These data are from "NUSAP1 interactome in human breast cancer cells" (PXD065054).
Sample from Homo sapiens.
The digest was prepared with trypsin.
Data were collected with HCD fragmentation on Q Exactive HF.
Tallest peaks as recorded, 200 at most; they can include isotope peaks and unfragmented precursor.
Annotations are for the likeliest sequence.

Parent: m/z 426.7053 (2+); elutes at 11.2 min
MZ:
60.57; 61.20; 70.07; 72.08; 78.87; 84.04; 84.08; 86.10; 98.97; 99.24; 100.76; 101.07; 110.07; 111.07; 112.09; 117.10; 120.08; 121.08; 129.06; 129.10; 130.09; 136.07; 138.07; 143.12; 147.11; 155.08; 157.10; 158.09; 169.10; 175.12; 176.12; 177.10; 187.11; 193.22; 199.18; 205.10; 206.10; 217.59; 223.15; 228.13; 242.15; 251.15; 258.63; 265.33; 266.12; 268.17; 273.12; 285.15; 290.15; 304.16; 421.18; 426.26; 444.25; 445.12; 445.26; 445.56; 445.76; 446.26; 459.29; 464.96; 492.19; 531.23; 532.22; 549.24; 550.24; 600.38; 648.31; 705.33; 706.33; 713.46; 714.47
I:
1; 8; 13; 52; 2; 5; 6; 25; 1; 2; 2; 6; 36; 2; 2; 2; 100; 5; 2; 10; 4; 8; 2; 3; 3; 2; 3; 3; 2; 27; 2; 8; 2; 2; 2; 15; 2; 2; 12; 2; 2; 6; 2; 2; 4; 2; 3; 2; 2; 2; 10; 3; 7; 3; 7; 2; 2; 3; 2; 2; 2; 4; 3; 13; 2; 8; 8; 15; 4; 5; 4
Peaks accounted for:
175.12 → y1
290.15 → y2
421.18 → y3
549.24 → y4
648.31 → y5
705.33 → y6
205.10 → b2
304.16 → b3
158.09 → y1-NH3
273.12 → y2-NH3
531.23 → y4-H2O
532.22 → y4-NH3
266.12 → y4-H2O 2+
177.10 → a2
129.10 → internal GV-CO
157.10 → internal GV
228.13 → internal VQ
285.15 → internal GVQ
72.08 → immonium V
84.04 → immonium Q-NH3
101.07 → immonium Q
112.09 → immonium R-NH3
120.08 → immonium F
121.08 → immonium F 13C
176.12 → y1 13C
206.10 → b2 13C
550.24 → y4 13C
706.33 → y6 13C
Proposed peptide: FGVQMDR (secure, 99%)
Modified residues: none
Precursor mass error: +0.1 ppm
Protein: Src substrate cortactin (CTTN, Q14247)
Position in protein: 125-131
Observed mass: 851.396 Da
Order not shown by the fragments: none